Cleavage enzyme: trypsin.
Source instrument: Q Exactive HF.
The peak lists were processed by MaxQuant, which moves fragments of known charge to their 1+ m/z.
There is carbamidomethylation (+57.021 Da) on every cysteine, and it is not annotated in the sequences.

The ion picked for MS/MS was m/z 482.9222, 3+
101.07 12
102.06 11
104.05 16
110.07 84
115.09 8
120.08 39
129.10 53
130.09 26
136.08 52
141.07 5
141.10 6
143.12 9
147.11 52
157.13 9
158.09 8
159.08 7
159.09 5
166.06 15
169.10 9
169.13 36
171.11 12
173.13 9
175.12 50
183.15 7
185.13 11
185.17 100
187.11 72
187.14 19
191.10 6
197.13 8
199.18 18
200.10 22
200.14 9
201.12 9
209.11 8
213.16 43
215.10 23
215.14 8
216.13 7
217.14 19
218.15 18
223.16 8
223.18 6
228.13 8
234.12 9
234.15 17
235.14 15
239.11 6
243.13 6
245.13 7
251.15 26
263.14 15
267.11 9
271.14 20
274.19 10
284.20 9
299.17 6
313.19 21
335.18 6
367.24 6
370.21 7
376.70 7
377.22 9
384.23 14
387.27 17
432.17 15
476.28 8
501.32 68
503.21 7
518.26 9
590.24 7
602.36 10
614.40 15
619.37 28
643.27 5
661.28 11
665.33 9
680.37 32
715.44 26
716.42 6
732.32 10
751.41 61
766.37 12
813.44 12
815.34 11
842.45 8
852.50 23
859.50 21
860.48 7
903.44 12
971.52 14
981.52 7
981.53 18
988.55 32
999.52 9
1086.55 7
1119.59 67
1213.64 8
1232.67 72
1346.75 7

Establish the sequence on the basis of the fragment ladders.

Neutral mass 1445.745 Da (precursor m/z 482.9222, 3+).

y series (read from the C-terminus; start 19.018, water plus a proton):
y1 175.12: +156.10 = R
y2 274.19: +99.07 = V
y3 387.27: +113.08 = L/I
y4 501.32: +114.05 = N
y5 614.40: +113.08 = L/I
End of the y ladder to MH+: 832.35 = an unresolved gap

b ions: N-terminus first, starting mass one proton (1.007):
b(n) 432.17: +431.16 = an unresolved gap
b(n) 503.21: +71.04 = A
b(n) 590.24: +87.03 = S
b(n) 661.28: +71.04 = A
b(n) 732.32: +71.04 = A

Joining the ladders at b 732.32 and y 614.40: 101.04 = T

Result: [gap 431.16]ASAATLNLVR, incomplete where a mass is shown. Any L could be I.

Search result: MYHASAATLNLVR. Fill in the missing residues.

The gap of 431.16 is MYH, calculated 431.163.
Its calculated mass is 1445.745 Da, and the precursor gives 1445.745.

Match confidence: firm
Labelled peaks:
104.05,immonium M
110.07,immonium H
136.08,immonium Y
158.09,y(1)-NH3
175.12,y(1)
274.19,y(2)
387.27,y(3)
432.17,b(3)
501.32,y(4)
503.21,b(4)
590.24,b(5)
614.40,y(5)
643.27,b(6)-H2O
661.28,b(6)
732.32,b(7)